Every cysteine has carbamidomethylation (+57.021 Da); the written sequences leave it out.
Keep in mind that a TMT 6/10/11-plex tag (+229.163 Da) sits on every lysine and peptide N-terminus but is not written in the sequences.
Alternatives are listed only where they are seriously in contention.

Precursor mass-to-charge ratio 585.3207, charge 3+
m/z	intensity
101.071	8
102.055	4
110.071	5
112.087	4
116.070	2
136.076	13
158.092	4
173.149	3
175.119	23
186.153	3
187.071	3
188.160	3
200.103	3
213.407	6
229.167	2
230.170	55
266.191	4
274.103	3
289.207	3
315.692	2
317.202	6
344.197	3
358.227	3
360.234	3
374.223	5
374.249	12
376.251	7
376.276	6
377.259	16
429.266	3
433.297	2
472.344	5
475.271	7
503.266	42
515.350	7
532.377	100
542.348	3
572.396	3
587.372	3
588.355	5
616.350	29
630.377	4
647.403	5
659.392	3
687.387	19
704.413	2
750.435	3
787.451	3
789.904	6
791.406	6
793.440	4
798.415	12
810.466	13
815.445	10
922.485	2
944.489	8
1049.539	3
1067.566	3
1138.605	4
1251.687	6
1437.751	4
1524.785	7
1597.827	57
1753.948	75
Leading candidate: SGELAQEYDKR
Posterior probability: 99%
Lower-ranked matches: -
PTMs: only the fixed ones | Elemental formula: C70[13C]8H126N18[15N]2O25 | Mass error: -0.5 ppm | Matched intensity: 73% | From protein: Structural maintenance of chromosomes protein 1A (SMC1A, Q14683) | Protein's organism: Homo sapiens
Marked peaks:
mz,ion
532.377,y2
1753.948,p
230.170,whole tag
503.266,b3
616.350,b4
175.119,y1
687.387,b5
810.466,y4
136.076,imm(Y)
798.415,b6-17
815.445,b6
944.489,b7
101.071,imm(Q)
515.350,y2-17
475.271,a3
1251.687,y8
317.202,b1
588.355,a4
647.403,y3
374.223,b2
158.092,y1-17
102.055,imm(E)
112.087,imm(R-17)
630.377,y3-17
1138.605,y7
1437.751,y10
793.440,y4-17
659.392,a5
289.207,a1
187.071,int GE
200.103,int AQ
787.451,a6
1067.566,y6
922.485,y5-17
315.692,y3-17^2+

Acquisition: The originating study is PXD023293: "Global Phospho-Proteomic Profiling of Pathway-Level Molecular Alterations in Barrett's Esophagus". Sample source (organism): Homo sapiens. Recorded for this sample: material: esophageal biopsy; multiplexed: Barrett's esophagus, paired adjacent normal and non-Barrett's control biopsies. The proteins underwent trypsin digestion. Instrument = Q Exactive HF-X. Processing: isotope clusters collapsed and converted to charge 1; other peaks left as measured.